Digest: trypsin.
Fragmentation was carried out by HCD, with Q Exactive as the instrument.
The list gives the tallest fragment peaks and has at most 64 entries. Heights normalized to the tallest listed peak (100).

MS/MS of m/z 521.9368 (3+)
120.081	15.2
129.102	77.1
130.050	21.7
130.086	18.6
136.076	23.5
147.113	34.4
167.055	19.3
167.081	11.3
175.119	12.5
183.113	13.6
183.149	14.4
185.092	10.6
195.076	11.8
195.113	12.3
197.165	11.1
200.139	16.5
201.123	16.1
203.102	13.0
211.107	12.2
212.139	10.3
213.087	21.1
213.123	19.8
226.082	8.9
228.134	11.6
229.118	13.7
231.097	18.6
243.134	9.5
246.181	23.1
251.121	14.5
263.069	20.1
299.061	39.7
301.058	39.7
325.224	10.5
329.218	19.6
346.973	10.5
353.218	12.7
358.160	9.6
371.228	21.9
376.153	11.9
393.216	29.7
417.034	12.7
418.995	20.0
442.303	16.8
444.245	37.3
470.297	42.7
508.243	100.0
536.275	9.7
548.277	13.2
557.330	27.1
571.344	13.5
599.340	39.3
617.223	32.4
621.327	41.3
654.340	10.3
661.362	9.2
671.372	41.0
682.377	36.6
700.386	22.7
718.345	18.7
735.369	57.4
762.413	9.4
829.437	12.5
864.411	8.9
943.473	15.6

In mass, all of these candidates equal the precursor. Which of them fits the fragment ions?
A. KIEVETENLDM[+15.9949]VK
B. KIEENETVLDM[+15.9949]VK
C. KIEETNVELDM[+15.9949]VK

Best fit: A

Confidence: 99%
Annotation: 129.10: y_1-H2O, 130.09: y_1-NH3, 147.11: y_1, 246.18: y_2, 329.22: y_3-CH4SO, 353.22: b_3-H2O, 358.16: internal EVE, 371.23: b_3, 376.15: internal LDM[+15.9949], 393.22: y_3, 442.30: a_4, 444.25: y_4-CH4SO, 470.30: b_4, 508.24: y_4, 557.33: y_5-CH4SO, 571.34: a_5, 599.34: b_5, 621.33: y_5, 671.37: y_6-CH4SO, 682.38: b_6-H2O, 700.39: b_6, 735.37: y_6, 829.44: b_7, 864.41: y_7, 943.47: b_8